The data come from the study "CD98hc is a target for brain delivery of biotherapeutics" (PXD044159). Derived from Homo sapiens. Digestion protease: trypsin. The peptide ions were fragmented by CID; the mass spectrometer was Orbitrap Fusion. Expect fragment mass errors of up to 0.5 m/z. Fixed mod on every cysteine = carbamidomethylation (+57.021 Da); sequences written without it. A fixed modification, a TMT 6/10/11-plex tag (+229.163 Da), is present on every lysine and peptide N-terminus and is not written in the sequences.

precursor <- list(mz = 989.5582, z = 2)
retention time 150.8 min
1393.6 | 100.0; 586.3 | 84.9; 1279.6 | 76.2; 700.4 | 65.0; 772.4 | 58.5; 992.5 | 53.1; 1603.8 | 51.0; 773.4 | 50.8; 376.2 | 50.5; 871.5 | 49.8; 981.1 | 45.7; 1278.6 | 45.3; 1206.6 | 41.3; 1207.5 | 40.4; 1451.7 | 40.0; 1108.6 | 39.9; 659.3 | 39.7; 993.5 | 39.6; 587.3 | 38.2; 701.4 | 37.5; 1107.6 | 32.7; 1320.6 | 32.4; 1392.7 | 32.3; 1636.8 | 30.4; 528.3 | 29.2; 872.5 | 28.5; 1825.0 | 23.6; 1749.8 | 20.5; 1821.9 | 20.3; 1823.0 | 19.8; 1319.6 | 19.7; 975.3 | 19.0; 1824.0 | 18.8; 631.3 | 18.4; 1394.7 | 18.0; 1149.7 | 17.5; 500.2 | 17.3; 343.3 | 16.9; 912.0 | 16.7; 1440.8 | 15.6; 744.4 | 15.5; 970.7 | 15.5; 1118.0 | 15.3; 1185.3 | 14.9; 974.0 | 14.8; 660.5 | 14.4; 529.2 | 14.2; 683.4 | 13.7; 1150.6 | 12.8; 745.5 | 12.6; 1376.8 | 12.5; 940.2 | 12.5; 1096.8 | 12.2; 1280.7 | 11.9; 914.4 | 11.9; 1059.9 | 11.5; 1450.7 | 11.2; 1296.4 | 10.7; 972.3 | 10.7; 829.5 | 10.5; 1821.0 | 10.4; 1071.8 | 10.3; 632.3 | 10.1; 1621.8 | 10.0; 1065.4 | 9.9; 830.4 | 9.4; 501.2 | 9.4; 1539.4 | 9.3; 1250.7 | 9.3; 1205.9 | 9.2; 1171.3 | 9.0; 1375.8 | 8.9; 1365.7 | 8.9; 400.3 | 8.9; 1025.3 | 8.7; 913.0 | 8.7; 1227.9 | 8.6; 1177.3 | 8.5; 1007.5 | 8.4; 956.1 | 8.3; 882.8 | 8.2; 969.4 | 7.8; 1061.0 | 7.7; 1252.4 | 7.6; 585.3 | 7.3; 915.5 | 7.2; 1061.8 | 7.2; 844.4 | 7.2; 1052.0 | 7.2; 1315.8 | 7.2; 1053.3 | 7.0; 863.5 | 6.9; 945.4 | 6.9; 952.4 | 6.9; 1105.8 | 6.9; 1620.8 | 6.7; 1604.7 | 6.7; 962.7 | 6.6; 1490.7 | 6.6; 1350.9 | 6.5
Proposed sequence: LGQMIVDYENPLK
Estimated confidence: confident
PTMs: only the fixed ones
Monoisotopic mass: 1977.1011 Da
Mass error: +0.4 ppm
Cleavages seen: 11 of 12
Source protein: Nck-associated protein 1 (NCKAP1, Q9Y2A7)
Organism: Homo sapiens
Fragment assignments: 343.3: b1 | 376.2: y1 | 400.3: b2 | 500.2: a3 | 528.3: b3 | 586.3: y3 | 587.3: y3 M+1 | 631.3: a4 | 659.3: b4 | 683.4: y4-NH3 | 700.4: y4 | 701.4: y4 M+1 | 744.4: a5 | 772.4: b5 | 829.5: y5 | 871.5: b6 | 872.5: b6 M+1 | 969.4: b7-NH3 | 992.5: y6 | 993.5: y6 M+1 | 1107.6: y7 | 1149.7: b8 | 1150.6: b8 M+1 | 1206.6: y8 | 1278.6: b9 | 1319.6: y9 | 1392.7: b10 | 1450.7: y10